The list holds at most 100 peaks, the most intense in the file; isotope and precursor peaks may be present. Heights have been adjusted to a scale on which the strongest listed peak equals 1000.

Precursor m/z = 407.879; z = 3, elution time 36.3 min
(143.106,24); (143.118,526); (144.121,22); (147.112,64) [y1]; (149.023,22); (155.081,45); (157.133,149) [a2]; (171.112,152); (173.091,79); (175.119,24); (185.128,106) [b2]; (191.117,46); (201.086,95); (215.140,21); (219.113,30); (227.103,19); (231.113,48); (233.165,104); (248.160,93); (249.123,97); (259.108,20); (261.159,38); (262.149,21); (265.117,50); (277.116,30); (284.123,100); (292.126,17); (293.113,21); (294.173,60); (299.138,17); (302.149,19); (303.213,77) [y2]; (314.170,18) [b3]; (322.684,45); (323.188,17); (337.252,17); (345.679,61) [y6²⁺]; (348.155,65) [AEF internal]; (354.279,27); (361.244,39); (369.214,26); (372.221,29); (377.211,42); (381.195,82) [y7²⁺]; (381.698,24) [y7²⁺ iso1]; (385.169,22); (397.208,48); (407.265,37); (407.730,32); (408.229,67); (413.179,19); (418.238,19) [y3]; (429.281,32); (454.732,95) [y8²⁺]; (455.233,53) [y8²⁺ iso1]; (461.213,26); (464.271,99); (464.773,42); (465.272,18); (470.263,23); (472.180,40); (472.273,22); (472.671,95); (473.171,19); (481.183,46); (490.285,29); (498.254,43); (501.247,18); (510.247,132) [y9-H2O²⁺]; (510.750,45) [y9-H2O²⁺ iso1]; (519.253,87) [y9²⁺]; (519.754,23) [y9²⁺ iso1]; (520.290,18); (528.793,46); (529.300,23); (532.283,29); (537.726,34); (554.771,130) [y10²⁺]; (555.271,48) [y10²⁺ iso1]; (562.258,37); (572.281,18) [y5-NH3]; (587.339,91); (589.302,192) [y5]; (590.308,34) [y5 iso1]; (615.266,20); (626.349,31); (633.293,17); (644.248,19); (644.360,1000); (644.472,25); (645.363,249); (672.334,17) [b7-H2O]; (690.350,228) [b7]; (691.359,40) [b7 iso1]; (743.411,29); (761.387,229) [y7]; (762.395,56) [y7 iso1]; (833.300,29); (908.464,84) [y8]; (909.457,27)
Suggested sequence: LAEFATGNDRK (prob. 0.99)
Explained intensity: 32%; Cleavages seen: 10 of 10; From protein: 14-3-3 protein epsilon (YWHAE, P62258); Protein positions: 132-142; Precursor neutral mass: 1220.615 Da

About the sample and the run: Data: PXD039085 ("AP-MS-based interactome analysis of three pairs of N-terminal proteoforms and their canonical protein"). The sample was prepared from Homo sapiens. The sample was digested using trypsin. Spectra from Q Exactive HF, fragmentation method HCD.